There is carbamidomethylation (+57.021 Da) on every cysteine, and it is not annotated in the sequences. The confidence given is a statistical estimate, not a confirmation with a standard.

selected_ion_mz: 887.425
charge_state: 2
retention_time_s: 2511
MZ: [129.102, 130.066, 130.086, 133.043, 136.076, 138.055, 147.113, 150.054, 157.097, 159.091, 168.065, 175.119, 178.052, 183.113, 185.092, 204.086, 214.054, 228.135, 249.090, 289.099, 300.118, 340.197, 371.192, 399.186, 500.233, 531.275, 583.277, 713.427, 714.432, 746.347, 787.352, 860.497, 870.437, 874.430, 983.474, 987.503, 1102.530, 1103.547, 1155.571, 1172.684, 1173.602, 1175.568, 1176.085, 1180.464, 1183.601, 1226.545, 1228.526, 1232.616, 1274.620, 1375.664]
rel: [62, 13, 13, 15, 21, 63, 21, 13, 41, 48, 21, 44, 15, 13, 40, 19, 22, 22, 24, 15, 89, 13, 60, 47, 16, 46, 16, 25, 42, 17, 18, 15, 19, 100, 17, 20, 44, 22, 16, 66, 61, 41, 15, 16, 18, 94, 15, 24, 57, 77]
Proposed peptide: SPDVTTADIGANTPDATK
Posterior probability: 0.99
Runners-up: none found
Modifications: none | Elemental formula: C73H120N20O31 | Theoretical neutral mass: 1772.8428 Da | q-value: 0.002 | Species: Homo sapiens | Observed mass: 1772.835 Da | Specificity: one end was not made by the enzyme
Peak labels: {"y9": 874.430, "b13-NH3": 1226.545, "b3": 300.118, "y14": 1375.664, "y1-H2O": 129.102, "a4": 371.192, "y13": 1274.620, "b4": 399.186, "y5": 531.275, "y11": 1102.530, "a2": 157.097, "b2": 185.092, "y1": 147.113, "y10": 987.503, "b8": 787.352, "b6-H2O": 583.277, "b5": 500.233, "y12-H2O": 1155.571, "y1-NH3": 130.086}

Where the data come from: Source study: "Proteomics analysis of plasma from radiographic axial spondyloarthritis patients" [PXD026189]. The sample derives from Homo sapiens. Conditions of this sample: material: depleted plasma; treatment: adalimumab; clinical group: axial spondyloarthritis, non-responder. The peptides result from digestion with trypsin. Analysis was carried out on Q Exactive HF.